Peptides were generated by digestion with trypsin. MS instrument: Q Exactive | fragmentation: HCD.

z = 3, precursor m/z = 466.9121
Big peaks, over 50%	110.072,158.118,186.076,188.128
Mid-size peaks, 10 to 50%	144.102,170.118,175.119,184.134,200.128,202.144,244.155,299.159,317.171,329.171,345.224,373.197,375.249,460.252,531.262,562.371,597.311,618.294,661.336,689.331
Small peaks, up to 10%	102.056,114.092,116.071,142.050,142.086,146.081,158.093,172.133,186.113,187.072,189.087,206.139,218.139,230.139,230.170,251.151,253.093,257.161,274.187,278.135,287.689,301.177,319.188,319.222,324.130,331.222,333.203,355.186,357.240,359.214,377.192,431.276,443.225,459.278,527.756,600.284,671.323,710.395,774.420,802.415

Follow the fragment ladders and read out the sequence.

Given a precursor m/z of 466.9121 and a charge of 3+, the neutral mass equals 1397.714 Da.

y fragments, read from the C-terminus, starting with one water and one proton (19.018):
y1 175.119: +156.101 = R
y2 274.187: +99.068 = V
y3 345.224: +71.037 = A
y4 460.252: +115.028 = D
y5 597.311: +137.059 = H
y6 710.395: +113.084 = L/I
Going from the last y ion to the whole peptide (MH+): 688.33 = an unresolved gap

b series | from N-terminus | start H+ (1.007):
b1 359.214: +358.207 = E with the terminal +229.16
b3 531.262: +172.048 = a gap (could be D + G, in either order)
b4 618.294: +87.032 = S
b5 689.331: +71.037 = A
b6 802.415: +113.084 = L/I

Together the steps give (+229.16)-E{172.048}SALHDAVR, with each open stretch written as its mass. Each L may be isoleucine.

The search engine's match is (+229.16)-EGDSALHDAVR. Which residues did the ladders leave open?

- GD: calculated 172.048, observed 172.048
The whole peptide comes to 1397.710 Da, against 1397.714 measured.

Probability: 0.99
Marked peaks: 102.056 [imm(E)]; 110.072 [imm(H)]; 158.093 [y1-NH3]; 175.119 [y1]; 230.170 [tag ion]; 257.161 [y2-NH3]; 274.187 [y2]; 299.159 [y5++]; 324.130 [internal-HDA]; 331.222 [a1]; 345.224 [y3]; 359.214 [b1]; 443.225 [y4-NH3]; 460.252 [y4]; 527.756 [b8++]; 531.262 [b3]; 597.311 [y5]; 600.284 [b4-H2O]; 618.294 [b4]; 661.336 [a5]; 671.323 [b5-H2O]; 689.331 [b5]; 710.395 [y6]; 774.420 [a6]; 802.415 [b6]